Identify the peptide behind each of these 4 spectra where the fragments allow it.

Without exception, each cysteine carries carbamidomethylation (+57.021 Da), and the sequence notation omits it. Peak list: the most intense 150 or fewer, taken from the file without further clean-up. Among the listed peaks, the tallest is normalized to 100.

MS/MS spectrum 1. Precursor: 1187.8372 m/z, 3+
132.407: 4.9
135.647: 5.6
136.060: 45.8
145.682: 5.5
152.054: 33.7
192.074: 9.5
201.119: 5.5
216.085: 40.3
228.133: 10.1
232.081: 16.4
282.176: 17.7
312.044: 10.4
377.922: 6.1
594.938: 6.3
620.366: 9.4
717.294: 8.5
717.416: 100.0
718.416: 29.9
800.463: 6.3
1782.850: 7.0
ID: not identified

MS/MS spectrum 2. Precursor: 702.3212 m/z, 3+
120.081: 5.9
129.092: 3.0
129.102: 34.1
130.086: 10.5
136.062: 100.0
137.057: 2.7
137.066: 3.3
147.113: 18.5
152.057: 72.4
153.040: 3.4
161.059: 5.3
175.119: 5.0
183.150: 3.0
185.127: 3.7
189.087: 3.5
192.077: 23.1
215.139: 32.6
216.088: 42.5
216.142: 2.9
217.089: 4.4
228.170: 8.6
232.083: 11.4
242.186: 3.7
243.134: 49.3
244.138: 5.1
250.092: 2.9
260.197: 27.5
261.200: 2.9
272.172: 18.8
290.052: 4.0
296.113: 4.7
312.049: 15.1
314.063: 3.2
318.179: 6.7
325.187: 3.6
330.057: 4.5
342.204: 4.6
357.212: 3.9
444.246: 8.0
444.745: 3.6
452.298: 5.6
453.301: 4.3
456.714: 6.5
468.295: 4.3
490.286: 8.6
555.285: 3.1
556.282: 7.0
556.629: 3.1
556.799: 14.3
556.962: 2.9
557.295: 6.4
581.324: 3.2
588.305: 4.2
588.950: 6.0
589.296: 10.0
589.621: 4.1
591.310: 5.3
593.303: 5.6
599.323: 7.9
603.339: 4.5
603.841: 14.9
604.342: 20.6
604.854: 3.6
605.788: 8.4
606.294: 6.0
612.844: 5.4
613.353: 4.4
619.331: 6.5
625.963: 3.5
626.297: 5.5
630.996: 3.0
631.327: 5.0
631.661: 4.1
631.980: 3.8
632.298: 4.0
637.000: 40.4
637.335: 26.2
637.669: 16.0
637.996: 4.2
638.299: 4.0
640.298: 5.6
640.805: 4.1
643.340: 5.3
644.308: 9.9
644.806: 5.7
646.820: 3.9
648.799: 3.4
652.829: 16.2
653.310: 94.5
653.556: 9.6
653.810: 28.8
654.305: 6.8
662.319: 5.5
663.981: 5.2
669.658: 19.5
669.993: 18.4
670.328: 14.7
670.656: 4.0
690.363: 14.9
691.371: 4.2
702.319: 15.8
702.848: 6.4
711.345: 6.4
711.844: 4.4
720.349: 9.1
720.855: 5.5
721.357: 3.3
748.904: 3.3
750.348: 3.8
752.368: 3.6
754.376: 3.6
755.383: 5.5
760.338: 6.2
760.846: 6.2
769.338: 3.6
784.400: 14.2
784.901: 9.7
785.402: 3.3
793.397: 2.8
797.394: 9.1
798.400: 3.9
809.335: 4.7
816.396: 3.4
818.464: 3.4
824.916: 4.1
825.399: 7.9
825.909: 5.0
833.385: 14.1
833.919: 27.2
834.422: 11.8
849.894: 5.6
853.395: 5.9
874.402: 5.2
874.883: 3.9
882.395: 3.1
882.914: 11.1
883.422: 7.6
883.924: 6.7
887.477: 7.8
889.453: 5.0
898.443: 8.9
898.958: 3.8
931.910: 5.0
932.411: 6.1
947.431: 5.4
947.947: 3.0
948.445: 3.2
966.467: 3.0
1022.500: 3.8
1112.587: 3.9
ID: IEVKEES(ph)PQS(ph)KAETELK [99%]
Explained intensity: 30%
Taxon: Homo sapiens
Assignments: [(147.113, "y(1)"), (260.197, "y(2)"), (490.286, "y(4)"), (619.331, "y(5)"), (690.363, "y(6)"), (818.464, "y(7)"), (605.788, "y(10)^2"), (931.910, "y(15)^2"), (243.134, "b(2)"), (342.204, "b(3)"), (129.102, "y(1)-18"), (130.086, "y(1)-17"), (242.186, "y(2)-18"), (887.477, "y(8)-98"), (444.246, "y(8)-98^2"), (1112.587, "y(10)-98"), (556.799, "y(10)-98^2"), (640.298, "y(11)-98^2"), (769.338, "y(13)-98^2"), (833.385, "y(14)-98^2"), (882.914, "y(15)-98^2"), (581.324, "b(5)-18"), (797.394, "b(7)-98"), (874.402, "b(15)-98^2"), (215.139, "a(2)"), (669.658, "precursor-98^3"), (702.319, "precursor^3"), (357.212, "int. EVK"), (216.142, "a(2) M+1"), (244.138, "b(2) M+1"), (261.200, "y(2) M+1"), (444.745, "y(8)-98^2 M+1"), (557.295, "y(10)-98^2 M+1"), (606.294, "y(10)^2 M+1"), (640.805, "y(11)-98^2 M+1"), (669.993, "precursor-98^3 M+1"), (670.328, "precursor-98^3 M+2"), (670.656, "precursor-98^3 M+3"), (691.371, "y(6) M+1"), (798.400, "b(7)-98 M+1"), (883.422, "y(15)-98^2 M+1"), (883.924, "y(15)-98^2 M+2"), (932.411, "y(15)^2 M+1")]

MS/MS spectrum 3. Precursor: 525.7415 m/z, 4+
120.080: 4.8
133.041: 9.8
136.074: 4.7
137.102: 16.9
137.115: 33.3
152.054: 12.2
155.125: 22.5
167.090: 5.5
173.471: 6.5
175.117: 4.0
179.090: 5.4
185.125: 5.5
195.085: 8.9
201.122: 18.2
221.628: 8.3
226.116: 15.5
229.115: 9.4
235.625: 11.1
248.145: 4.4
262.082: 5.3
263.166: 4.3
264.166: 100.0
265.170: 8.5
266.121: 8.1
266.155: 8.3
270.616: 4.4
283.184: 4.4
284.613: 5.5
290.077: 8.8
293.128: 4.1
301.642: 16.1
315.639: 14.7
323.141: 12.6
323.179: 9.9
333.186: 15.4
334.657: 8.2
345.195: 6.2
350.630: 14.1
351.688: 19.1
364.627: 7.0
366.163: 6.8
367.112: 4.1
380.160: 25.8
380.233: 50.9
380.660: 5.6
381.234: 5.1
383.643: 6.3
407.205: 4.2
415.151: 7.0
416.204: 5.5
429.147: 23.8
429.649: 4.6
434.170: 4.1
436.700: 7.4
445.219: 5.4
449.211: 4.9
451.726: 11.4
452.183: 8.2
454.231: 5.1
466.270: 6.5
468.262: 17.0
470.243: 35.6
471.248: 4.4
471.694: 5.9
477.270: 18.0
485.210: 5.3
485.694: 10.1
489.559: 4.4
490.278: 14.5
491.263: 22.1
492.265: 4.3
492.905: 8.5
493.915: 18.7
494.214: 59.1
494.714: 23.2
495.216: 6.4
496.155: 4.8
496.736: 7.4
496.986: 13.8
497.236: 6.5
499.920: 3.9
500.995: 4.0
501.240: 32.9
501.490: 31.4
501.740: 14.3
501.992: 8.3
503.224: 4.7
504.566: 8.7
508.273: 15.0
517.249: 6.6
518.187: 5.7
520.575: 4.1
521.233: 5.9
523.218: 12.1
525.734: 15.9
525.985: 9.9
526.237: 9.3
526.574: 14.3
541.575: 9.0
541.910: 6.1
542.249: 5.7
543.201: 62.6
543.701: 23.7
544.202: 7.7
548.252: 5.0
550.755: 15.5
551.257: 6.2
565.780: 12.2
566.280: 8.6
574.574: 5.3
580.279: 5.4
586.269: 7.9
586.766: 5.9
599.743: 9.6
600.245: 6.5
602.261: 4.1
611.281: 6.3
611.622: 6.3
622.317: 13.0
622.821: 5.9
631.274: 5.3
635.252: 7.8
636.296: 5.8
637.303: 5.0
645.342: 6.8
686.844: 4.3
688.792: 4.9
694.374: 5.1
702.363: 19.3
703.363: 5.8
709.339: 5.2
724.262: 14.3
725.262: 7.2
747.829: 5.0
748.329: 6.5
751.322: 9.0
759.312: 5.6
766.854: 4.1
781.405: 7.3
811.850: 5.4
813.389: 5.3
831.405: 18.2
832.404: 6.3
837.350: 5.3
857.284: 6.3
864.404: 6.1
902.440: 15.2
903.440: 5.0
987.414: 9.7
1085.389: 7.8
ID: R(+10)PS(ph)HCELDLAEGHQPQK(+8) [99%]
Explained intensity: 71%
Taxon: Homo sapiens
Assignments: [(155.125, "y(1)"), (283.184, "y(2)"), (380.233, "y(3)"), (645.342, "y(5)"), (323.179, "y(5)^2"), (702.363, "y(6)"), (351.688, "y(6)^2"), (831.405, "y(7)"), (416.204, "y(7)^2"), (902.440, "y(8)"), (451.726, "y(8)^2"), (508.273, "y(9)^2"), (565.780, "y(10)^2"), (622.317, "y(11)^2"), (686.844, "y(12)^2"), (766.854, "y(13)^2"), (264.166, "b(2)"), (284.613, "b(4)^2"), (364.627, "b(5)^2"), (857.284, "b(6)"), (429.147, "b(6)^2"), (485.694, "b(7)^2"), (1085.389, "b(8)"), (543.201, "b(8)^2"), (599.743, "b(9)^2"), (635.252, "b(10)^2"), (137.115, "y(1)-18"), (265.170, "y(2)-18"), (266.155, "y(2)-17"), (490.278, "y(4)-18"), (491.263, "y(4)-17"), (813.389, "y(7)-18"), (407.205, "y(7)-18^2"), (333.186, "b(3)-98"), (470.243, "b(4)-98"), (235.625, "b(4)-98^2"), (315.639, "b(5)-98^2"), (759.312, "b(6)-98"), (380.160, "b(6)-98^2"), (436.700, "b(7)-98^2"), (987.414, "b(8)-98"), (494.214, "b(8)-98^2"), (550.755, "b(9)-98^2"), (586.269, "b(10)-98^2"), (747.829, "b(13)-98^2"), (811.850, "b(14)-98^2"), (501.240, "precursor-98^4"), (521.233, "precursor-18^4"), (525.734, "precursor^4"), (167.090, "int. GH-28"), (185.125, "int. LA"), (195.085, "int. GH"), (201.122, "int. LD-28"), (226.116, "int. QP"), (229.115, "int. LD"), (262.082, "int. CE-28"), (266.121, "int. HQ"), (290.077, "int. CE"), (323.141, "int. GHQ"), (452.183, "int. EGHQ"), (518.187, "int. CELD"), (133.041, "imm C(cam)"), (380.660, "b(6)-98^2 M+1"), (381.234, "y(3) M+1"), (429.649, "b(6)^2 M+1"), (471.248, "b(4)-98 M+1"), (492.265, "y(4)-17 M+1"), (494.714, "b(8)-98^2 M+1"), (495.216, "b(8)-98^2 M+2"), (501.490, "precursor-98^4 M+1"), (501.740, "precursor-98^4 M+2"), (501.992, "precursor-98^4 M+3"), (525.985, "precursor^4 M+1"), (526.237, "precursor^4 M+2"), (543.701, "b(8)^2 M+1"), (544.202, "b(8)^2 M+2"), (551.257, "b(9)-98^2 M+1"), (566.280, "y(10)^2 M+1"), (586.766, "b(10)-98^2 M+1"), (600.245, "b(9)^2 M+1"), (622.821, "y(11)^2 M+1"), (703.363, "y(6) M+1"), (748.329, "b(13)-98^2 M+1"), (832.404, "y(7) M+1"), (903.440, "y(8) M+1")]

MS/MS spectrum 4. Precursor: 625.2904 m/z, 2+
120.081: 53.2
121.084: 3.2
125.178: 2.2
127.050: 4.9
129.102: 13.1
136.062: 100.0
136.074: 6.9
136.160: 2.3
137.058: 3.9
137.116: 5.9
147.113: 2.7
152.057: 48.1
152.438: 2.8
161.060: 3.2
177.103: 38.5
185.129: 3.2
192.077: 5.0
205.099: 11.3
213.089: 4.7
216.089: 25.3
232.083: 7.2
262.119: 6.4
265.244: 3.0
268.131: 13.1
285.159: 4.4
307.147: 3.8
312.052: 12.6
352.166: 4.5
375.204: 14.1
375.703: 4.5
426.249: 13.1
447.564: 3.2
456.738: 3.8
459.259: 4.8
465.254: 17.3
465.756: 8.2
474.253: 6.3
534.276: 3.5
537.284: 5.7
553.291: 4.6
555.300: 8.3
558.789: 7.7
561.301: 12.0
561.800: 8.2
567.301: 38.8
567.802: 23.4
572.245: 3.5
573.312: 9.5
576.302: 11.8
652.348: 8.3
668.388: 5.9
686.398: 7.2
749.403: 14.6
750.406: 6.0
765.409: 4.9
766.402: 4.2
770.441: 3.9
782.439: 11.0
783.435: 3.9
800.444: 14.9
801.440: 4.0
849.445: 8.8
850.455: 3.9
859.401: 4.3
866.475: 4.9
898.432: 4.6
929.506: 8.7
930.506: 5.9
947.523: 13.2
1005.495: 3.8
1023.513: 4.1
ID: GFFNLNRSS(ph)K [70%]; alternatively GFFNLNRS(ph)SK [30%]
Taxon: Homo sapiens
Assignments (top candidate): [(147.113, "y(1)"), (898.432, "y(7)"), (205.099, "b(2)"), (352.166, "b(3)"), (849.445, "b(7)"), (129.102, "y(1)-18"), (459.259, "y(4)-98"), (573.312, "y(5)-98"), (686.398, "y(6)-98"), (800.444, "y(7)-98"), (947.523, "y(8)-98"), (474.253, "y(8)-98^2"), (561.301, "b(5)-18"), (1005.495, "b(9)-98"), (177.103, "a(2)"), (576.302, "precursor-98^2"), (375.204, "int. FNL"), (120.081, "imm F"), (121.084, "imm F M+1"), (801.440, "y(7)-98 M+1"), (850.455, "b(7) M+1")]

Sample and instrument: The analysed material came from Homo sapiens. Hsp90β immunopurified, SDS-PAGE, trypsin/LysC digestion, SILAC heavy reference mixed 1:1; or miST digestion with TiO2 phosphopeptide enrichment. Orbitrap Fusion, nanoLC C18, PRM or DDA. The measurements were made on Orbitrap Fusion.